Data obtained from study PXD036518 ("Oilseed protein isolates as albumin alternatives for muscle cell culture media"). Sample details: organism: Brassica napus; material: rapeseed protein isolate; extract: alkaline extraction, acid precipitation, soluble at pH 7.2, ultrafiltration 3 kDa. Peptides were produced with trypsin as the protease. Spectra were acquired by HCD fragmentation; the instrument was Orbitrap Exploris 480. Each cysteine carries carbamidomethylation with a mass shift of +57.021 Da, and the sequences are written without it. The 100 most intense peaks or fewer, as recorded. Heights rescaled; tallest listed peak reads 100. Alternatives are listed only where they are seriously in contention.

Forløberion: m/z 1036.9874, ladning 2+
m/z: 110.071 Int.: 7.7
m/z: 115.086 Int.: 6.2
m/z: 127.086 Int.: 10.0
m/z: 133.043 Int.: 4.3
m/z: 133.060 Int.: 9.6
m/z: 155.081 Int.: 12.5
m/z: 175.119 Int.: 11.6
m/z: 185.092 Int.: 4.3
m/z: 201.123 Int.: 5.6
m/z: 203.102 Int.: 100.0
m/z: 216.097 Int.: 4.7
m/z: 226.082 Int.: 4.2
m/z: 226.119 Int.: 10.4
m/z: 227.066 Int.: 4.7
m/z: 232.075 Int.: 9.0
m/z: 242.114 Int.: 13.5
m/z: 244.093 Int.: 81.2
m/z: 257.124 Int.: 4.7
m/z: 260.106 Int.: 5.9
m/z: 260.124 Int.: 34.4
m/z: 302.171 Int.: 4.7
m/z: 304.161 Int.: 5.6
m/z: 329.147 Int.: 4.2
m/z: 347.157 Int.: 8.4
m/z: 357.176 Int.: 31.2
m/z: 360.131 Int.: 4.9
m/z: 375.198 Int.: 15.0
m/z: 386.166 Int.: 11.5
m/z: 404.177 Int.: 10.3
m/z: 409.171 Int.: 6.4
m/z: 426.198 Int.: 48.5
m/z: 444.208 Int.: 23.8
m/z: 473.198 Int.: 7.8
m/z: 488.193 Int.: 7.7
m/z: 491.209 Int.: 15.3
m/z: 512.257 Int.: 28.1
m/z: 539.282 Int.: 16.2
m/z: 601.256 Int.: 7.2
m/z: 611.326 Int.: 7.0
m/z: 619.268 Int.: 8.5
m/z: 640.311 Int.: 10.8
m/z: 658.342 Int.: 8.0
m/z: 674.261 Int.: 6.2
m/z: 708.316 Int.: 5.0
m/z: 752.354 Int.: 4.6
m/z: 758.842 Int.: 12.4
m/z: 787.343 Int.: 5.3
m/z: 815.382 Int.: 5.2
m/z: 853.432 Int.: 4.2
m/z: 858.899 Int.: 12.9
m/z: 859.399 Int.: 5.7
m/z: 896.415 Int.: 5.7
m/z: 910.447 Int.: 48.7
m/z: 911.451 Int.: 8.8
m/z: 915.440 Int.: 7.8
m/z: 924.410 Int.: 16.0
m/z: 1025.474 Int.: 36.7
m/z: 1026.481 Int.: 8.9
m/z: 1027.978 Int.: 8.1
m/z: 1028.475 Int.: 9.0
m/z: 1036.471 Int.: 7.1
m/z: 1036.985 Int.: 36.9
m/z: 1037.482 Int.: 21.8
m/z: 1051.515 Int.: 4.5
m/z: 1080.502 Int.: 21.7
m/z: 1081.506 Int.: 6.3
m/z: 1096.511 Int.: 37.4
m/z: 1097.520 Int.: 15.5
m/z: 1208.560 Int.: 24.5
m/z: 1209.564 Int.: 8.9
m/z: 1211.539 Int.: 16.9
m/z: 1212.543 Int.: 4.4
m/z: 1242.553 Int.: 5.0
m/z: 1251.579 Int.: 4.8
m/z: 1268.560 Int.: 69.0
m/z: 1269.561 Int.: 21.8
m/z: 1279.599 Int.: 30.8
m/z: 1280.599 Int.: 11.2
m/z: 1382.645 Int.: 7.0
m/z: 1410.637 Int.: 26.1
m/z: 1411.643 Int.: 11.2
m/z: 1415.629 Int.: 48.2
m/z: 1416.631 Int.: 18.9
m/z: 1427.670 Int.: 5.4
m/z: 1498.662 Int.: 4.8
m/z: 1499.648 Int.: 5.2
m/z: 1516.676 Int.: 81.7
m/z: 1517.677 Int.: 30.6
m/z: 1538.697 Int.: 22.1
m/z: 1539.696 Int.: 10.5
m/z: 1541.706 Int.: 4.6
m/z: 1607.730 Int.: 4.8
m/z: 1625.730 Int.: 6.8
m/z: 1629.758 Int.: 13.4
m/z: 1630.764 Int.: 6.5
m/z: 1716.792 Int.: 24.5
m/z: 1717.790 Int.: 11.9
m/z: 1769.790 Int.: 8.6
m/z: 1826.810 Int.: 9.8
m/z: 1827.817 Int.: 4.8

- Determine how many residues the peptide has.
  19 residues in total.

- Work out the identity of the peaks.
  m/z 175.12: y1 +R
m/z 304.16: y2 +E
m/z 375.20: y3 +A
m/z 512.26: y4 +H
m/z 611.33: y5 +V
m/z 853.43: y7 +NQ
m/z 910.45: y8 +G
m/z 1025.47: y9 +D
m/z 1096.51: y10 +A
m/z 1211.54: y11 +D
m/z 1268.56: y12 +G
m/z 1415.63: y13 +F
m/z 708.32: y13++
m/z 1516.68: y14 +T
m/z 758.84: y14++
m/z 1629.76: y15 +I
m/z 815.38: y15++
m/z 1716.79: y16 +S
m/z 858.90: y16++
m/z 915.44: y17++ +I
m/z 244.09: b2 +DQ
m/z 357.18: b3 +I
m/z 444.21: b4 +S
m/z 658.34: b6 +IT
m/z 1498.66: y14-H2O
m/z 1499.65: y14-NH3
m/z 226.08: b2-H2O
m/z 227.07: b2-NH3
m/z 426.20: b4-H2O
m/z 539.28: b5-H2O
m/z 216.10: a2
m/z 1027.98: precursor-H2O++
m/z 1036.99: precursor++
m/z 201.12: int. IS
m/z 302.17: int. SIT
m/z 110.07: imm. H
m/z 859.40: y16++ M+1
m/z 911.45: y8 M+1
m/z 1026.48: y9 M+1
m/z 1028.48: precursor-H2O++ M+1
m/z 1037.48: precursor++ M+1
m/z 1097.52: y10 M+1
m/z 1212.54: y11 M+1
m/z 1269.56: y12 M+1
m/z 1416.63: y13 M+1
m/z 1517.68: y14 M+1
m/z 1630.76: y15 M+1
m/z 1717.79: y16 M+1

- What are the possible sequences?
  DQISITFGDADGNQVHAER, probability 0.99

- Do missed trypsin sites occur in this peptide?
  Missed sites: 0.

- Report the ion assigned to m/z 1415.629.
  Peak at m/z 1415.629, assigned y13: the last 13 residues (FGDADGNQVHAER), charge 1+.

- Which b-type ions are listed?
  b2, b3, b4 and b6.